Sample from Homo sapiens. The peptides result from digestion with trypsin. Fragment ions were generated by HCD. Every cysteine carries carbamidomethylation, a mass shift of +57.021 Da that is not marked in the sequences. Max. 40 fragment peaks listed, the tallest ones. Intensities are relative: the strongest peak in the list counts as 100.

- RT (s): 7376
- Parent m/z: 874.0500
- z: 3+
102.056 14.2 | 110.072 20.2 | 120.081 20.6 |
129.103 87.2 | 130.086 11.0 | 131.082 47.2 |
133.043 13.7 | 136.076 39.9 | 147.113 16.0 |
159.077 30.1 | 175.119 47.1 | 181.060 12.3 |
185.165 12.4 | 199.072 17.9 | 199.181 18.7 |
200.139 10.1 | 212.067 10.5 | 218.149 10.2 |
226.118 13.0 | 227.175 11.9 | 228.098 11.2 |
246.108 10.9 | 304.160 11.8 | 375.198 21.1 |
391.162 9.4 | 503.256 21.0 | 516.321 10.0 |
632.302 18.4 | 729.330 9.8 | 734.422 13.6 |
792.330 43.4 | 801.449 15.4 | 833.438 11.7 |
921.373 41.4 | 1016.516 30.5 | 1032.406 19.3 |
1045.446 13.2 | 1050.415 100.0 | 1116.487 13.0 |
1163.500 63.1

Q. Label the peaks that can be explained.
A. 102.056 -> immonium E; 131.082 -> a2+; 133.043 -> immonium C(cam); 136.076 -> immonium Y; 159.077 -> b2+; 175.119 -> y1+; 199.181 -> int. LI-CO; 227.175 -> int. LI; 228.098 -> b3-H2O+; 246.108 -> b3+; 304.160 -> y2+; 375.198 -> y3+; 391.162 -> b4-H2O+; 503.256 -> y4+; 632.302 -> y5+; 729.330 -> b13++; 792.330 -> y6+; 921.373 -> y7+; 1032.406 -> y8-H2O+; 1045.446 -> b9+; 1050.415 -> y8+; 1116.487 -> b10+; 1163.500 -> y9+

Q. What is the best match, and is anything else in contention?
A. SASYKYSEEANNLIEECEQAER [99%]

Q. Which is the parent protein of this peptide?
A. ERO1-like protein alpha (ERO1A, Q96HE7), residues 115 to 136.

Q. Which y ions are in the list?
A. y1, y2, y3, y4, y5, y6, y7, y8 and y9.

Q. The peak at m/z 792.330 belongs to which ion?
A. The peak at m/z 792.330 is y6+: the last 6 residues (CEQAER), charge 1+.